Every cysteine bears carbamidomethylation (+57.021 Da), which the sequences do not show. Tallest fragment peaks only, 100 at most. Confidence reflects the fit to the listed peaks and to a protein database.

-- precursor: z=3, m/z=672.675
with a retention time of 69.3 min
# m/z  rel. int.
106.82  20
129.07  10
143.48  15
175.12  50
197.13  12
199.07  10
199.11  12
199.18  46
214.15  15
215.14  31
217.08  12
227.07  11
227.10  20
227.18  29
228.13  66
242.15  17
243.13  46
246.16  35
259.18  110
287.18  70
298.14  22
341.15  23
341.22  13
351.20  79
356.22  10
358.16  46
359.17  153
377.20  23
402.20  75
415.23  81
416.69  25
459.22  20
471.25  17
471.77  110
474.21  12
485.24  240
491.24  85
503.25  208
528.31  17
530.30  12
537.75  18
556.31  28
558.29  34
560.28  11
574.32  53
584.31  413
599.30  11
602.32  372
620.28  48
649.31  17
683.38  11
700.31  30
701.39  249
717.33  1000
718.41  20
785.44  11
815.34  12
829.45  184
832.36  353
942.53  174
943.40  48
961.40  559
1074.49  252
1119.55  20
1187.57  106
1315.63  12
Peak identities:
175.12: y1
199.07: internal DT-H2O
199.11: internal PE-CO
199.18: internal LL-CO
214.15: internal QL-CO
215.14: internal LE-CO
217.08: internal DT
227.10: internal PE
227.18: internal LL
228.13: internal VQ
242.15: internal QL
243.13: internal LE
246.16: y2
259.18: a2
287.18: b2
341.15: internal PEN
341.22: internal VQL
356.22: internal LLE
358.16: internal LED
359.17: y6^2
377.20: y3
402.20: b3
416.69: y7^2
471.25: internal LLED
474.21: y4-NH3
485.24: b4-H2O
491.24: y4
503.25: b4
537.75: y9^2
574.32: a5
584.31: b5-H2O
602.32: b5
620.28: y5
649.31: y11-H2O^2
683.38: b6-H2O
700.31: y6-NH3
701.39: b6
717.33: y6
815.34: y7-NH3
829.45: b7
832.36: y7
942.53: b8
943.40: y8-H2O
961.40: y8
1074.49: y9
1187.57: y10
1315.63: y11
Candidate: (+26.02)-FLDTVVQLLEDPENMAR
Confidence: highly likely, 85%
Lower-ranked matches: something else, less likely, 15%
PTMs: an acetaldehyde adduct on the N-terminus; Bonds covered: 15 of 16; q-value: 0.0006; Protein match: Condensin complex subunit 1 (dpy-28, Q9U2M1); Position in protein: 248-264

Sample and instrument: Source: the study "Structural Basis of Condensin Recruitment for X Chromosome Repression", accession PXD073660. organism=Caenorhabditis elegans. Sample details: treatment: BS3 cross-linking; dose: 0.5 mM BS3; extract: in-gel trypsin digest of cross-linked bands. Enzymatic digestion was performed using trypsin. MS used: Orbitrap Ascend.